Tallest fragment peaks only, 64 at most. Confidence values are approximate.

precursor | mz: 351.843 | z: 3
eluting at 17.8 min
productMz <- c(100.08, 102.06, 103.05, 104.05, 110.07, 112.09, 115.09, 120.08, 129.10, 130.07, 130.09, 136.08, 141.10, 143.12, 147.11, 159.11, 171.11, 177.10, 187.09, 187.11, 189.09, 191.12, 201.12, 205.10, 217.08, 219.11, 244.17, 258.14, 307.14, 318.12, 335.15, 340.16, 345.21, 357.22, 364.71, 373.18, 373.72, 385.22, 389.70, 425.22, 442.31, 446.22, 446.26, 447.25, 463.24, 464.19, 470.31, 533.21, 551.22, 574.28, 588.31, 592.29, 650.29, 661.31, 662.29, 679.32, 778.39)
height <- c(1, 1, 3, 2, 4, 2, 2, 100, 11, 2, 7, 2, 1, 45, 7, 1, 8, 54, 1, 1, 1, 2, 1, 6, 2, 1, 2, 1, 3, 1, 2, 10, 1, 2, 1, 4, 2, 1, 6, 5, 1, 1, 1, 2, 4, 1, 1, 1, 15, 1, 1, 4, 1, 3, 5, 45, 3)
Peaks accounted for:
- 147.11: y1
- 307.14: y2
- 463.24: y3
- 592.29: y4
- 679.32: y5
- 340.16: y5++
- 778.39: y6
- 389.70: y6++
- 425.22: y7++
- 205.10: b2
- 129.10: y1-H2O
- 130.09: y1-NH3
- 446.22: y3-NH3
- 574.28: y4-H2O
- 661.31: y5-H2O
- 662.29: y5-NH3
- 187.09: b2-H2O
- 177.10: a2
- 143.12: AV-CO internal
- 159.11: VS-CO internal
- 171.11: AV internal
- 187.11: VS internal
- 189.09: SE-CO internal
- 191.12: FA-CO internal
- 217.08: SE internal
- 219.11: FA internal
- 258.14: AVS internal
- 373.18: SER internal
- 533.21: SERC(+57.02) internal
- 102.06: imm. E
- 112.09: imm. R-NH3
- 120.08: imm. F
Candidate sequences:
  GFAVSERC(+57.02)K	confident
Mods: carbamidomethylation on C8 | Chemical formula: C44H72N14O14S | Monoisotopic mass: 1052.5073 Da | Intensity explained: 87% | Bond coverage: 7 of 8 | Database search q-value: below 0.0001 | Source protein: Isochorismatase domain-containing protein 1 (Isoc1, Q91V64) | Location: 85-93 | Protein's organism: Mus musculus | Measured neutral mass: 1052.507 Da

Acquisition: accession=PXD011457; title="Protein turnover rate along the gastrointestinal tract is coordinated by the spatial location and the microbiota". Sampled organism(s): Mus musculus. Experimental condition: fraction: SAX fraction pH 11. Protease for the digest: trypsin. MS2 fragmentation method: HCD.